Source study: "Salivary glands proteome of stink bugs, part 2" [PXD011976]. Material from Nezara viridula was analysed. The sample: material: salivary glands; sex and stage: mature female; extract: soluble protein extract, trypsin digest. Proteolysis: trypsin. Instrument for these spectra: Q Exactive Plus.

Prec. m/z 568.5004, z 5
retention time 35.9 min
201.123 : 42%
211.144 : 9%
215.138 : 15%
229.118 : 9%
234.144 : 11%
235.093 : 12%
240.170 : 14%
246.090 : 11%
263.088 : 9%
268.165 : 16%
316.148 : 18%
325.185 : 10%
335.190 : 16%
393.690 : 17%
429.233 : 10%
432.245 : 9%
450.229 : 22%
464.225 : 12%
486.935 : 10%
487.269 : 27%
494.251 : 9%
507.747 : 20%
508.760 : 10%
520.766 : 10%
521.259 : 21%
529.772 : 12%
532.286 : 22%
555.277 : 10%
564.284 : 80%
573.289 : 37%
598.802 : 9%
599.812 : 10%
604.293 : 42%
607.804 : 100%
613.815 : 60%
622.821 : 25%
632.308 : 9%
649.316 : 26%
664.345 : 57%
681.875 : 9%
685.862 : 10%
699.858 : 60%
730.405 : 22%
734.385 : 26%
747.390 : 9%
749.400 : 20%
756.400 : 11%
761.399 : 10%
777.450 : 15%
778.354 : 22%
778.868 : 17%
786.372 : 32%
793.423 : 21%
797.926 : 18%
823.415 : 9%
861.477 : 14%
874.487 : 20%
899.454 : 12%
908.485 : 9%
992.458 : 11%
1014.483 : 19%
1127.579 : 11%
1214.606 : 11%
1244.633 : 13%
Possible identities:
  TVASHPGLHSASVPGILSLDIHQADTSK - 99%
Modifications: none
Monoisotopic mass: 2837.4672 Da
Precursor error: -0.5 ppm
Matched intensity: 68%
Cleavages seen: 17 of 27
Source protein: Pre-mRNA-processing factor 19 (NEZAVI_LOCUS12453, A0A9P0MQX8)
Residues: 209-236
Species: Nezara viridula
Precursor neutral mass: 2837.466 Da
Order not fixed by the main ion series: T1-V2, A3-S10, A24-D25, S27-K28
Ion assignments: 201.123 = b2, 229.118 = int. LD, 234.144 = y2, 268.165 = int. PGL, 316.148 = int. SLD, 335.190 = y3, 393.690 = y7++, 429.233 = int. LSLD, 450.229 = y8++, 494.251 = b10++, 507.747 = y9++, 520.766 = b11-H2O++, 521.259 = y5, 529.772 = b11++, 532.286 = y15+++, 555.277 = y10-H2O++, 564.284 = y10++, 573.289 = b12++, 598.802 = y11-H2O++, 607.804 = y11++, 613.815 = b13-H2O++, 622.821 = b13++, 632.308 = b7-H2O, 649.316 = y6, 664.345 = y12++, 699.858 = b15++, 747.390 = b16-H2O++, 749.400 = y14++, 756.400 = b16++, 786.372 = y7, 797.926 = y15++, 899.454 = y8, 1014.483 = y9, 1127.579 = y10, 1214.606 = y11, 1244.633 = b13